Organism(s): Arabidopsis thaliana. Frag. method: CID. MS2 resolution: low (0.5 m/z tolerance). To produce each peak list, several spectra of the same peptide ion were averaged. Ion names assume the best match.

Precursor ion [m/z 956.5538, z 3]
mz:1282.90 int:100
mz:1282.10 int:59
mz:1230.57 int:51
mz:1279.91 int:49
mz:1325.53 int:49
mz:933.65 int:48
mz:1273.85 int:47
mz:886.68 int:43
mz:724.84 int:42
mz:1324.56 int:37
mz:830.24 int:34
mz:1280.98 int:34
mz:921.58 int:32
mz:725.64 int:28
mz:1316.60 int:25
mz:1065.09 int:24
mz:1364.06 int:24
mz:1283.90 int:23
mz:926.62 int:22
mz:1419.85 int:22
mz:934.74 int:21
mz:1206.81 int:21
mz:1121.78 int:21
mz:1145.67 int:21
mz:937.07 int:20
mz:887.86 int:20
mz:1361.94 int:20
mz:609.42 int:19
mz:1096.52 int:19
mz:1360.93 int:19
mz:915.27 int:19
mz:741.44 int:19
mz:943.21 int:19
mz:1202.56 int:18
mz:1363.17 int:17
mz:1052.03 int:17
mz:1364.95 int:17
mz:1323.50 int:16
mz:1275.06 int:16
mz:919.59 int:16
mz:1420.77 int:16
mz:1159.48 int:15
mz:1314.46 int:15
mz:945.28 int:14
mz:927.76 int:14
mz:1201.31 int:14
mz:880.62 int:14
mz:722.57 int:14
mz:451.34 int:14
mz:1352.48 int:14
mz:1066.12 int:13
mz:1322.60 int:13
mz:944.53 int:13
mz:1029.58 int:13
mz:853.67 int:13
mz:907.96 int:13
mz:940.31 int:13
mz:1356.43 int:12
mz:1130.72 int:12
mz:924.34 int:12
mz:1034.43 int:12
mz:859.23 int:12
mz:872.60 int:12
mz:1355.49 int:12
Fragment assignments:
y1	451.34
y3	609.42
y4	722.57
b6^2	724.84
b3	741.44
b8^2	830.24
y6	880.62
b9^2	886.68
y12^2	926.62
y8	1096.52
y15^2	1145.67
y16^2	1202.56
y10	1322.60
y11	1419.85
y11 iso1	1420.77
First choice: (itraq8)-C(cam)LYFQK(itraq8)PLLESGTLGTK(itraq8)
Confidence: high, 99%
Also possible: none
Mods: an iTRAQ 8-plex tag on the N-terminus, carbamidomethylation on C1, an iTRAQ 8-plex tag on K6 and an iTRAQ 8-plex tag on K17
Calculated monoisotopic mass: 2866.6395 Da
Intensity explained: 22%
Taxon: Arabidopsis thaliana
Order not fixed by the main ion series: F4-Q5, E10-S11, G12-T13, G15-T16